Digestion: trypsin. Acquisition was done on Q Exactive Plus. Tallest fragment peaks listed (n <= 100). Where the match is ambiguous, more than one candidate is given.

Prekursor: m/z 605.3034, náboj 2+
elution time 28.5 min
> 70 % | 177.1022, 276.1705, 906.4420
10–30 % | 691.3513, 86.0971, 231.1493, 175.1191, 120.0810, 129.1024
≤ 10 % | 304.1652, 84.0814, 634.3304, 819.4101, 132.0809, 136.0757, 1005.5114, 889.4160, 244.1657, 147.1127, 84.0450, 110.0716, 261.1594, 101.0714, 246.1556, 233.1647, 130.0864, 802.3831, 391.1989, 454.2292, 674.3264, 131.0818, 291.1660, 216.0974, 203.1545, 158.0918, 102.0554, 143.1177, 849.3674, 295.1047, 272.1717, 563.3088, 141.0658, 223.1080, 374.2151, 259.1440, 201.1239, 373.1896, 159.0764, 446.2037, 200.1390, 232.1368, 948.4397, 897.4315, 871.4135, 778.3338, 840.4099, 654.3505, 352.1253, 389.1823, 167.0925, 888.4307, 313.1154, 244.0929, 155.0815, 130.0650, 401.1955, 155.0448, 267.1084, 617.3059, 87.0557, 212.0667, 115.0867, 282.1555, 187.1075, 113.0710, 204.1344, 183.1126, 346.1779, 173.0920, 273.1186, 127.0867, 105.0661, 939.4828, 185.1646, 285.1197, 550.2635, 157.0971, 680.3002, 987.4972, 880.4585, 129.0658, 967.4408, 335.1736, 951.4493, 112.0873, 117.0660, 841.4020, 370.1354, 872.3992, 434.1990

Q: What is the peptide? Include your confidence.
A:
* (+57.02)-FVSQGPYQAR, probable, 85%

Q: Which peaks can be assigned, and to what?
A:
84.05 → imm(Q-NH3)
101.07 → imm(Q)
112.09 → imm(R-NH3)
120.08 → imm(F)
127.09 → internal GP-CO
136.08 → imm(Y)
155.08 → internal GP
158.09 → y1-NH3
175.12 → y1
177.10 → a1
187.11 → internal VS
216.10 → internal SQ
246.16 → y2
273.12 → internal SQG
276.17 → a2
304.17 → b2
346.18 → y6(2+)
373.19 → b3-H2O
374.22 → y3
389.18 → internal PYQ
391.20 → b3
446.20 → internal QGPY
617.31 → y5-NH3
634.33 → y5
674.33 → y6-NH3
691.35 → y6
802.38 → y7-NH3
819.41 → y7
888.43 → y8-H2O
889.42 → y8-NH3
906.44 → y8
987.50 → y9-H2O
1005.51 → y9

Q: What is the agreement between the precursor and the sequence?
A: With a calculated m/z of 605.3042, the error comes to -1.3 ppm.